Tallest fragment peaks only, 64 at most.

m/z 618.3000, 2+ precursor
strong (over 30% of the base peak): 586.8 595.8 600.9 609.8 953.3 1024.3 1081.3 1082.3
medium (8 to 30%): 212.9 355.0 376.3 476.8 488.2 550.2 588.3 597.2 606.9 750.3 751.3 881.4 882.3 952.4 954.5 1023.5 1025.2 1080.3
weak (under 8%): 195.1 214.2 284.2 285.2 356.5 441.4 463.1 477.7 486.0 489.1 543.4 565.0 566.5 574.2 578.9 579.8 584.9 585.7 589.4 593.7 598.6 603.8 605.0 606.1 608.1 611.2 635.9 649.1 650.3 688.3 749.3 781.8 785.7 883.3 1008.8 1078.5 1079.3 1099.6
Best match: [TMT6plex]-EEVYMAAGH
Estimated confidence: near certain, 99%
Close rivals: none
Chemical formula: C51[13C]4H83N12[15N]O17S | Explained intensity: 13% | Backbone bonds with an ion: 7 of 8 | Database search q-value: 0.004 | Measured neutral mass: 1234.585 Da | Termini: one end was not made by the enzyme
Matched peaks: 212.9 -> y2; 284.2 -> y3; 355.0 -> y4; 486.0 -> y5; 488.2 -> b2; 649.1 -> y6; 750.3 -> b4; 881.4 -> b5; 952.4 -> b6; 1023.5 -> b7; 1080.3 -> b8

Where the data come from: The study's record names Homo sapiens and Mus musculus. The digestion used trypsin. Fragment ions were generated by CID. Fragments were measured at unit resolution, so match them within 0.5 m/z.